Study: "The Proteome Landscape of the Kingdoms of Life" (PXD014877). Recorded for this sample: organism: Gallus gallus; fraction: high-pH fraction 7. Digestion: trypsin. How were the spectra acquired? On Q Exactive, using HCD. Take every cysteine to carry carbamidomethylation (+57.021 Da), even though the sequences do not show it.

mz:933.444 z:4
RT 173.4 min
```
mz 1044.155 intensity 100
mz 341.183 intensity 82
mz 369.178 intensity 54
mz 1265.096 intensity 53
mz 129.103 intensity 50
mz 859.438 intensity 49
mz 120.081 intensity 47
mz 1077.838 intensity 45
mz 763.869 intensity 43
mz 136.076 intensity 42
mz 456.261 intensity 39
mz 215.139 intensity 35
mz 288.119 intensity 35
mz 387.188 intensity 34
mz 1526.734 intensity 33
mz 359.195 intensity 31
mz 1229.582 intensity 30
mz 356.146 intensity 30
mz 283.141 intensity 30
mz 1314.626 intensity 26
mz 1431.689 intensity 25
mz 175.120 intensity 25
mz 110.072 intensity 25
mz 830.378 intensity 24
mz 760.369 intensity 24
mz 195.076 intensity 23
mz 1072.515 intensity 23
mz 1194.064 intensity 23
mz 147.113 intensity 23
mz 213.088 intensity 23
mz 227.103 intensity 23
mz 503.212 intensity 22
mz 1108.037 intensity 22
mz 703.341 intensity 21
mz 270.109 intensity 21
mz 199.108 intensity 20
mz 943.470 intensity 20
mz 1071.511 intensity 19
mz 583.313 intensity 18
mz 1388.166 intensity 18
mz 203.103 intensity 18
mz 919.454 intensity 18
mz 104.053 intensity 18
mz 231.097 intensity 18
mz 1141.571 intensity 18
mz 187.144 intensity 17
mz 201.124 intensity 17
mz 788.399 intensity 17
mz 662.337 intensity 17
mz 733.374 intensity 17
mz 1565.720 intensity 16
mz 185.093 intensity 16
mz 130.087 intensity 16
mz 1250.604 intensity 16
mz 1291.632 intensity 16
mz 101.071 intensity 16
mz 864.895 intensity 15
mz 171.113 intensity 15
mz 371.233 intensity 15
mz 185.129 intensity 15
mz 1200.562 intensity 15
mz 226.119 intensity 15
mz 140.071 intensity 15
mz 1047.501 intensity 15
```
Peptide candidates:
1) ETGVITPEEFVAAGDHLVHHCPTWQWASGEELK (0.99)
Formula: C167H244N44O52S
Calculated mass: 3729.7522 Da
Share of listed intensity explained: 61%
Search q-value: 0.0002
From protein: Ubiquitin-like-conjugating enzyme ATG3 (ATG3, A0A8V0XSJ9)
Protein positions: 30-62
Species: Gallus gallus
Order not fixed by the main ion series: E1-T2, P7-E9, G14-D15, H16-H19, H20-C21, P22-W24, S28-L32
Peak assignments: 147.113 -> y1 | 662.337 -> y6 | 733.374 -> y7 | 919.454 -> y8 | 1047.501 -> y9 | 1431.689 -> y12 | 864.895 -> y14 2+ | 1108.037 -> y18 2+ | 1194.064 -> y20 2+ | 1229.582 -> y21 2+ | 1265.096 -> y22 2+ | 1314.626 -> y23 2+ | 1388.166 -> y24 2+ | 1565.720 -> y27 2+ | 1044.155 -> y27 3+ | 1077.838 -> y28 3+ | 231.097 -> b2 | 288.119 -> b3 | 387.188 -> b4 | 129.103 -> y1-H2O | 130.087 -> y1-NH3 | 371.233 -> y3-H2O | 213.088 -> b2-H2O | 270.109 -> b3-H2O | 369.178 -> b4-H2O | 583.313 -> b6-H2O | 203.103 -> a2 | 359.195 -> a4 | 171.113 -> internal VA | 187.144 -> internal IT-CO | 199.108 -> internal TP | 215.139 -> internal IT | 227.103 -> internal PE | 356.146 -> internal PEE | 503.212 -> internal PEEF | 101.071 -> Q immonium | 110.072 -> H immonium | 120.081 -> F immonium